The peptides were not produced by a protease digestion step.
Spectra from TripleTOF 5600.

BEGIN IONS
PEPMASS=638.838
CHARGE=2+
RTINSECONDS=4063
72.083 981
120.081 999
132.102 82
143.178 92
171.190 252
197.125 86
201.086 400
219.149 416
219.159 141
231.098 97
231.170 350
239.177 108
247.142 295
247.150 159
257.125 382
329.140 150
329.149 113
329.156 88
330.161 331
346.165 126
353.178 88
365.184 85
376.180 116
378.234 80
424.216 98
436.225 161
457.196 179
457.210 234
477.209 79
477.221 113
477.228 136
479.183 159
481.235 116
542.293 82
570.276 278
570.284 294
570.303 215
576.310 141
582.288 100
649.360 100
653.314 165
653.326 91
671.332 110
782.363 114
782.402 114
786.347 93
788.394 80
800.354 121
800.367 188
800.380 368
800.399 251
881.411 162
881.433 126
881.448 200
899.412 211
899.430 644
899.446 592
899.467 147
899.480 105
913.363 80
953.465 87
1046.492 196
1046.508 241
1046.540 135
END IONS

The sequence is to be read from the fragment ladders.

Precursor: m/z 638.838; charge: 2+; neutral mass: 1275.661 Da.

Reading the y ions from the C-terminus, with water plus a proton (19.018) as the start:
y1 132.102: +113.084 = L/I
y2 231.170: +99.068 = V
y3 378.234: +147.064 = F
MH+ exceeds the last y ion by 898.43, corresponding to a gap, left open

b series from the N-terminal end, starting value H+ (1.007):
b2 201.086: +200.079 = perhaps A + E, or C + P (order unknown)
b3 329.149: +128.063 = Q
b4 457.210: +128.061 = Q
b5 570.284: +113.074 = L/I
b6 671.332: +101.048 = T
b7 800.380: +129.048 = E
b8 899.446: +99.066 = V
b9 1046.508: +147.062 = F
Gap from the last b ion to MH+ - H2O: 212.15 = perhaps L/I + V (order unknown)

These steps get as far as <200.079>QQLTEVFVL, leaving the gaps open. I and L are not distinguished.

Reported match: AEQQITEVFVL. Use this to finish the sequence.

200.079: AE, 200.080 by calculation
Calculated mass 1275.671 Da; observed 1275.661 Da.

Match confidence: 0.99
Assigned peaks:
120.081,F immonium
72.083,V immonium
899.446,b(8)
201.086,b(2)
800.380,b(7)
231.170,y(2)
330.161,internal TEV
570.284,b(5)
1046.508,b(9)
457.210,b(4)
477.228,internal TEVF
881.433,b(8)-H2O
376.180,internal EVF
782.363,b(7)-H2O
329.149,b(3)
671.332,b(6)
653.326,b(6)-H2O
542.293,a(5)
132.102,y(1)
378.234,y(3)